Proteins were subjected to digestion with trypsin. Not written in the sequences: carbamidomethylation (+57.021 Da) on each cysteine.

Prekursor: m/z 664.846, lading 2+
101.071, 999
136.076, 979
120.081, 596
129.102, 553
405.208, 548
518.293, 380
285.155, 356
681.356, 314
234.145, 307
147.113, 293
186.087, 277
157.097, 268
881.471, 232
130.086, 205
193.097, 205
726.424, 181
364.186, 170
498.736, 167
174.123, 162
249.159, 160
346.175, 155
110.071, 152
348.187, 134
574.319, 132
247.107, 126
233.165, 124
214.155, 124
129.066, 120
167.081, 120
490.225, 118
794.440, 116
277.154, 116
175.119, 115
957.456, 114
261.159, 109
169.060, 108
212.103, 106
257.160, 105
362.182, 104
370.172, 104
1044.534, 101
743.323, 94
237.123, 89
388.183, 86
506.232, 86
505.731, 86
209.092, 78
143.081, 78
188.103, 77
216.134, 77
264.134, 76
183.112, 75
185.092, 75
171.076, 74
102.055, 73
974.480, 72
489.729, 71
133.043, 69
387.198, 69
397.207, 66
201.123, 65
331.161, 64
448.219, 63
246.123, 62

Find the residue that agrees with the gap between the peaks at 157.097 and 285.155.
That is a gap of 128.058, so it matches glutamine (Q) (residue mass 128.059).

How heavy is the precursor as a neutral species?
That works out to 1327.677 Da: (m/z − 1.00728) × 2.

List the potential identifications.
VGQYSLYIGNSK 99%

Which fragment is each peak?
147.113 = y_1, 234.145 = y_2, 348.187 = y_3, 405.208 = y_4, 518.293 = y_5, 681.356 = y_6, 794.440 = y_7, 881.471 = y_8, 1044.534 = y_9, 157.097 = b_2, 285.155 = b_3, 448.219 = b_4, 130.086 = y_1-NH3, 216.134 = y_2-H2O, 331.161 = y_3-NH3, 387.198 = y_4-H2O, 388.183 = y_4-NH3, 129.102 = a_2, 257.160 = a_3, 183.112 = SL-H2O internal, 186.087 = GQ internal, 201.123 = SL internal, 249.159 = LY-CO internal, 277.154 = LY internal, 346.175 = YSL-H2O internal, 364.186 = YSL internal, 101.071 = Imm-Q, 136.076 = Imm-Y

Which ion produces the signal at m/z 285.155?
Ion b_3 is the peak at m/z 285.155: the first 3 residues (VGQ), charge 1+.

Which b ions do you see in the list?
b2, b3 and b4.

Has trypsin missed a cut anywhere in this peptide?
Missed sites: 0.